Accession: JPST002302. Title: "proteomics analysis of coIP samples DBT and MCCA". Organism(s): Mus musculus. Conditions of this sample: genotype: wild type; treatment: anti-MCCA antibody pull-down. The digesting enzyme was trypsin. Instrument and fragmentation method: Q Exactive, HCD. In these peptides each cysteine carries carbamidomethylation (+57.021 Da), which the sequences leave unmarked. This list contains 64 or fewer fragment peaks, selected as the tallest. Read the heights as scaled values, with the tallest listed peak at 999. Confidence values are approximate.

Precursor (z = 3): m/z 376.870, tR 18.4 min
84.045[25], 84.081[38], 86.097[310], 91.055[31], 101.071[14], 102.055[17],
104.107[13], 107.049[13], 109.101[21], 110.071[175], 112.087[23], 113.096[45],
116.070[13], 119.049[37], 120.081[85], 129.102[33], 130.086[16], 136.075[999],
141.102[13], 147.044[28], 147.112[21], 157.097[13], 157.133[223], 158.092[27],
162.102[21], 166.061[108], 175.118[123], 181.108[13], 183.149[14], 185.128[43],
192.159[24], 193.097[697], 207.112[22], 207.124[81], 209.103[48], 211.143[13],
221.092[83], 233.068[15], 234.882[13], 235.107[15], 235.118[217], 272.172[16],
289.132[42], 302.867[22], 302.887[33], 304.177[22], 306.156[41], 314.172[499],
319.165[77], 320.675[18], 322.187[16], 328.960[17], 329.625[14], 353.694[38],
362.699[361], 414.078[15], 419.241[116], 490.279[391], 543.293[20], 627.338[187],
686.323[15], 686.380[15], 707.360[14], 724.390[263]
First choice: GYALPHAIMR 0.99
PTMs: none | Molecular formula: C51H81N15O12S | Calculated monoisotopic mass: 1127.5910 Da | Share of listed intensity explained: 84%
Annotated peaks: 86.097 = L/I immonium | 110.071 = H immonium | 112.087 = R-NH3 immonium | 136.075 = Y immonium | 157.133 = internal AL-CO | 158.092 = y1-NH3 | 175.118 = y1 | 181.108 = internal HA-CO | 183.149 = internal LP-CO | 185.128 = internal AL | 193.097 = a2 | 207.112 = internal YA-CO | 207.124 = internal PH-CO | 209.103 = internal HA | 211.143 = internal LP | 221.092 = b2 | 235.107 = internal YA | 235.118 = internal PH | 289.132 = y2-NH3 | 306.156 = y2 | 314.172 = y5++ | 322.187 = internal HAI | 362.699 = y6++ | 419.241 = y3 | 490.279 = y4 | 627.338 = y5 | 707.360 = y6-NH3 | 724.390 = y6